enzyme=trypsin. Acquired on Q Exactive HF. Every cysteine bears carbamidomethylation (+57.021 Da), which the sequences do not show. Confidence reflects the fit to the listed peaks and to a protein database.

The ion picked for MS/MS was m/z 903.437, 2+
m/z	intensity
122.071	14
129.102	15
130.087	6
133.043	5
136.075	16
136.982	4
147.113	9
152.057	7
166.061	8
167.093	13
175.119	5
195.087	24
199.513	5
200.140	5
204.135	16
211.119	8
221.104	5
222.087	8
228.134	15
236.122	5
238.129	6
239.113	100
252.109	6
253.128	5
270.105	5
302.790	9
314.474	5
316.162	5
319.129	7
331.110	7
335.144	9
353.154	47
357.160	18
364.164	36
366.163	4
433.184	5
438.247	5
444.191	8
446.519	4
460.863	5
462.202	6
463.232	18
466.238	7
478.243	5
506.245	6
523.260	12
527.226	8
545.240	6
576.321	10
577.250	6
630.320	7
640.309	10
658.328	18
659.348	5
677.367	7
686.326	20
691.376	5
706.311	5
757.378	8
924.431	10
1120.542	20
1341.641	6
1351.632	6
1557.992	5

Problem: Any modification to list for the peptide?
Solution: The answer is no.

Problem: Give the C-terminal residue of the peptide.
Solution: Lysine (K).

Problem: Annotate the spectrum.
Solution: 147.11 (y1); 204.14 (y2); 364.16 (y3); 463.23 (y4); 576.32 (y5); 677.37 (y6); 924.43 (y8); 1120.54 (y10); 239.11 (b2); 353.15 (b3); 466.24 (b4); 523.26 (b5); 686.33 (b6); 129.10 (y1-H2O); 130.09 (y1-NH3); 659.35 (y6-H2O); 221.10 (b2-H2O); 335.14 (b3-H2O); 506.25 (b5-NH3); 211.12 (a2); 438.25 (a4); 658.33 (a6); 200.14 (int(NI-CO)); 228.13 (int(NI)); 252.11 (int(HN)); 357.16 (int(PVC)); 444.19 (int(PVCS)); 462.20 (int(CSTL)); 545.24 (int(PVCST)); 133.04 (imm. C(cam)); 136.08 (imm. Y)

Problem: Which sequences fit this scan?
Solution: THNIGYPVCSTLVCGK 99%

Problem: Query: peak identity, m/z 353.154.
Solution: m/z 353.154 is assigned as b3, that is, the first 3 residues (THN), charge 1+.